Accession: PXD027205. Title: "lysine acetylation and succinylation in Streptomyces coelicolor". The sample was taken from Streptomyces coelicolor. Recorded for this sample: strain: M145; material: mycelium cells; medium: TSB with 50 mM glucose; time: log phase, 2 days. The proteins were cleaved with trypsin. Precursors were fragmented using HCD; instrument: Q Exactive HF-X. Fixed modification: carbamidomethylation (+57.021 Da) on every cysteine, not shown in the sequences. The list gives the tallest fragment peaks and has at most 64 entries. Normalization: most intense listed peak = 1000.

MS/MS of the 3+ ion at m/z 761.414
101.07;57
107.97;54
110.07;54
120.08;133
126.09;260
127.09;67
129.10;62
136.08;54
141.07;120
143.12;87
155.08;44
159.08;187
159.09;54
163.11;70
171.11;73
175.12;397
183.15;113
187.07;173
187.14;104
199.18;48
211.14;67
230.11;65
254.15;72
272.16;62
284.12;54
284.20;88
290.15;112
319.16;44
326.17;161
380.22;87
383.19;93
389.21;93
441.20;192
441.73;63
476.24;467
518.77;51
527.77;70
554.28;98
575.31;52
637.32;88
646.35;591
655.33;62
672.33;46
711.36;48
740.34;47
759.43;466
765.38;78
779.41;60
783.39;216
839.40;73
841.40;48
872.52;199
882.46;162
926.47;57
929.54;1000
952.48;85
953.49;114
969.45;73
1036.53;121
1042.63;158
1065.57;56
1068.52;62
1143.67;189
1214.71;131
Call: GEPLDDLTQVATIGLIK(+42.01)SVDR
P(correct): 99%
PTMs: acetylation on K17 | Elemental formula: C99H168N26O35 | Theoretical neutral mass: 2281.2165 Da | Explained intensity: 70% | Cleavages seen: 15 of 20 | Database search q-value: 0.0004 | Protein's organism: Streptomyces coelicolor | Residues whose order the peaks leave open: G1-E2, L4-L7, T8-Q9
Ions assigned:
  929.54 y8
  646.35 y5
  476.24 y4
  759.43 y6
  175.12 y1
  126.09 imm. K(ac)-17
  872.52 y7
  441.20 internal-PLDD
  1143.67 y10
  159.08 a2
  187.07 b2
  326.17 internal-PLD
  1042.63 y9
  1214.71 y11
  183.15 internal-PL-28
  290.15 y2
  554.28 internal-PLDDL
  389.21 y3
  284.20 internal-IK(+42.01)
  143.12 imm. K(ac)
  380.22 y6^2
  969.45 b9
  171.11 internal-VA
  254.15 internal-VAT-18
  211.14 internal-PL
  230.11 y4-17^2
  272.16 internal-VAT
  655.33 internal-PLDDLT
  1068.52 b10
  101.07 imm. Q
  284.12 b3
  740.34 b7